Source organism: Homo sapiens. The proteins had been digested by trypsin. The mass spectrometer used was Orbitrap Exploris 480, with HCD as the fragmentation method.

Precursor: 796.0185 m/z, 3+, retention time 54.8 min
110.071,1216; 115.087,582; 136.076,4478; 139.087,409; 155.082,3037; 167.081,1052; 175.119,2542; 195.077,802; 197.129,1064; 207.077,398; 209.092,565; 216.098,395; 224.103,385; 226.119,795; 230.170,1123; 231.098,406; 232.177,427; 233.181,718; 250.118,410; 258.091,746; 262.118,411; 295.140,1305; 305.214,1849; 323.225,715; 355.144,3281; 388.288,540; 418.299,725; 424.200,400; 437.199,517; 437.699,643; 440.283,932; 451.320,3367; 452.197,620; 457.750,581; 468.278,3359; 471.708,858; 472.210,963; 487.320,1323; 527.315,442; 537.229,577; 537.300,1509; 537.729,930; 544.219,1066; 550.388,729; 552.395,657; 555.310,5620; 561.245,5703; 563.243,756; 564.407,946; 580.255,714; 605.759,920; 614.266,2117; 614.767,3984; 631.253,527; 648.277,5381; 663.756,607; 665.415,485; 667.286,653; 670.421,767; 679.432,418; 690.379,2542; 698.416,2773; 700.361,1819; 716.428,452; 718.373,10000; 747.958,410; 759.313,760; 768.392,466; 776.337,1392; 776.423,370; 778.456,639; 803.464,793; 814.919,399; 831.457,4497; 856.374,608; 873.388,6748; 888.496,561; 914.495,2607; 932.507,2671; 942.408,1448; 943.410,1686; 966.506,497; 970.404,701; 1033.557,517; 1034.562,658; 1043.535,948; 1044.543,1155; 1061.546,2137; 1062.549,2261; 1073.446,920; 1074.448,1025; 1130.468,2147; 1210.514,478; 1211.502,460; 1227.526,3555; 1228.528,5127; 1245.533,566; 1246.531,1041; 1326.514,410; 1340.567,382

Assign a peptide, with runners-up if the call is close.
* (+304.21)-YSYLTEPGMS(+79.97)PQSPC(+57.02)ER, 99%

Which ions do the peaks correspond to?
{"b3": 718.37, "y7": 873.39, "y4": 561.25, "b2": 555.31, "y5": 648.28, "y11-H3PO4 isotope": 1228.53, "b4": 831.46, "immonium Y": 136.08, "y11-H3PO4": 1227.53, "b1": 468.28, "internal-PG": 155.08, "b5": 932.51, "b5-H2O": 914.50, "y1": 175.12, "a3": 690.38, "b6 isotope": 1062.55, "y10-H3PO4": 1130.47, "b6": 1061.55, "y11-H3PO4++": 614.27, "whole tag": 305.21, "b3-H2O": 700.36, "y8-H3PO4 isotope": 943.41, "b2-H2O": 537.30, "y8-H3PO4": 942.41, "y6": 776.34, "b6-H2O isotope": 1044.54, "y4-NH3": 544.22, "y9-H3PO4 isotope": 1074.45, "y8-H3PO4++ isotope": 472.21, "b6-H2O": 1043.54, "a1": 440.28, "y9-H3PO4": 1073.45, "y8-H3PO4++": 471.71, "internal-PQ": 226.12, "a4": 803.46, "y6-NH3": 759.31, "internal-PC(+57.02)": 258.09, "a6 isotope": 1034.56, "y9-H3PO4++": 537.23, "y5-NH3": 631.25, "y7++": 437.20, "a6": 1033.56, "a2": 527.32, "internal-TE": 231.10, "internal-QS": 216.10}

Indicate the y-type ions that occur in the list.
y1, y4, y5, y6 and y7.

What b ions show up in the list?
b1, b2, b3, b4, b5 and b6.